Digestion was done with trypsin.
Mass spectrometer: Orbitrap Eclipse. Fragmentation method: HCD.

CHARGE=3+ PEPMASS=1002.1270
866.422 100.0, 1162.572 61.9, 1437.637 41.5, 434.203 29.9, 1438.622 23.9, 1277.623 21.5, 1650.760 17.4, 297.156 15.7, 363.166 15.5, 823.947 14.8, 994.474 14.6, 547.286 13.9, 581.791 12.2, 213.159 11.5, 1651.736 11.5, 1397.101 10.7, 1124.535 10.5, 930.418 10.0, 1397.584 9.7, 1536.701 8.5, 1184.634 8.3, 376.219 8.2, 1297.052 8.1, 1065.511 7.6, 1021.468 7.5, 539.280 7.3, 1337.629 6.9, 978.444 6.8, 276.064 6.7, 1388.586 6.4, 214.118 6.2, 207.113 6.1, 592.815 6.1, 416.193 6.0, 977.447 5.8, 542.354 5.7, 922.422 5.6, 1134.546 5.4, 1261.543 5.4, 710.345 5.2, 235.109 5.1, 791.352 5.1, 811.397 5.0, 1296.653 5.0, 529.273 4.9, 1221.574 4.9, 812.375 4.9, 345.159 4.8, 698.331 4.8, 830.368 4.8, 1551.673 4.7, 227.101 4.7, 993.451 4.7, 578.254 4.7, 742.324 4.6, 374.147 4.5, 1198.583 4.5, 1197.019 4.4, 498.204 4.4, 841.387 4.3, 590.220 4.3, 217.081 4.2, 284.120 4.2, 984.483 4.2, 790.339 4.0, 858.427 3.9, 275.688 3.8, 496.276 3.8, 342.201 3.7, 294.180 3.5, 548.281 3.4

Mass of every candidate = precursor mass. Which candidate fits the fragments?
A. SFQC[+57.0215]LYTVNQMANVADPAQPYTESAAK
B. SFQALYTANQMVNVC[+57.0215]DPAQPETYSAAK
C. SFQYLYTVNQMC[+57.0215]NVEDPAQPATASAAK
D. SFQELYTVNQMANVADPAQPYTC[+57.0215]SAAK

B
How many b and y ions match? 9 for A, 17 for B, 3 for C and 3 for D.

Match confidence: 99%
Assignments: 376.219 y4 | 539.280 y5 | 866.422 y8 | 994.474 y9 | 1065.511 y10 | 1162.572 y11 | 581.791 y11++ | 1437.637 y13 | 1536.701 y14 | 1650.760 y15 | 235.109 b2 | 363.166 b3 | 434.203 b4 | 547.286 b5 | 710.345 b6 | 811.397 b7 | 1124.535 b10 | 977.447 y9-NH3 | 345.159 b3-H2O | 416.193 b4-H2O | 529.273 b5-H2O | 1337.629 b12-NH3 | 207.113 a2 | 214.118 int. VN | 227.101 int. PE | 276.064 int. C[+57.0215]D | 297.156 int. PAQ | 374.147 int. NQM | 978.444 y9-NH3 isotope